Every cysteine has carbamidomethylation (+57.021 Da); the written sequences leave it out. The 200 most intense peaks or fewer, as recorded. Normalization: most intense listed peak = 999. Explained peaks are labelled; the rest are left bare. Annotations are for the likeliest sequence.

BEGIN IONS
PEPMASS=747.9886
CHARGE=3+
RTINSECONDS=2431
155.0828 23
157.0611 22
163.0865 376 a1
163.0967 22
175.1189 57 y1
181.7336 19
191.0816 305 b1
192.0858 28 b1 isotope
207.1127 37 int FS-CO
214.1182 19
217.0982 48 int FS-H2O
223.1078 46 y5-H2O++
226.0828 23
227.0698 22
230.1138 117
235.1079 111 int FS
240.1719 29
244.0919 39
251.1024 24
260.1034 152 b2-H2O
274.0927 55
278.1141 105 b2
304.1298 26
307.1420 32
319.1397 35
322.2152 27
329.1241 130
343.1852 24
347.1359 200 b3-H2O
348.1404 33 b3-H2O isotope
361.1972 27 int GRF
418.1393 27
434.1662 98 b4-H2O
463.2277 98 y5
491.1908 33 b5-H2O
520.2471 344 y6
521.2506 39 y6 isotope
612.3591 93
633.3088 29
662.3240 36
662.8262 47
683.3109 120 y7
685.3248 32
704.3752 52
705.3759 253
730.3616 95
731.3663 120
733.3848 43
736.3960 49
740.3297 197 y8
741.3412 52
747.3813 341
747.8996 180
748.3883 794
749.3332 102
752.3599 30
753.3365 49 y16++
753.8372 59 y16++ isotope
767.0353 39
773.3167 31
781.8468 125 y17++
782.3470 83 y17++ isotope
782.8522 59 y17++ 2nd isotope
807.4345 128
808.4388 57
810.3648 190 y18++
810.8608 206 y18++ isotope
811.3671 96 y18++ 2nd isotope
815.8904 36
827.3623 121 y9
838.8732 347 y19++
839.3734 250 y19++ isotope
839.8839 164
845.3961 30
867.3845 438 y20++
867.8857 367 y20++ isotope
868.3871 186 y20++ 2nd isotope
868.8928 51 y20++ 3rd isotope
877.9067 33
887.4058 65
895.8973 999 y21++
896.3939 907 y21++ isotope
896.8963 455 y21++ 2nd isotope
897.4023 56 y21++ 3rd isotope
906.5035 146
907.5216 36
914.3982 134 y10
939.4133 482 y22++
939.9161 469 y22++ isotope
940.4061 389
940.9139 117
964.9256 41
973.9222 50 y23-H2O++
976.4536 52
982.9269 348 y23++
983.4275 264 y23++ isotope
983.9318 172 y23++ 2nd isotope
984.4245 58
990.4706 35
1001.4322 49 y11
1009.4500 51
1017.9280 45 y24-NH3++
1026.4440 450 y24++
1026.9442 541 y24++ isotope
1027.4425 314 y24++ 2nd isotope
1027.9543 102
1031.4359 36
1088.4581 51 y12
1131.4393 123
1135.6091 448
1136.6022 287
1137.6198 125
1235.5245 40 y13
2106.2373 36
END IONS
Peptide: [+43.0058]-FSSSGGGGGGGRFSSSSGYGGGSSR 99%
Calculated monoisotopic mass: 2240.9431 Da; Error: +0.4 ppm; Share of listed intensity explained: 66%; Organism: Homo sapiens; Stretches of unproven order: G10-R12, G21-S24

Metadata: This sample is of Homo sapiens origin. The sample: strain: U2OS; treatment: hydroxyurea; time: 2 h; extract: His10-SUMO-2 conjugate purification (denaturing). Proteins were proteolysed with trypsin. MS2 fragmentation method: HCD.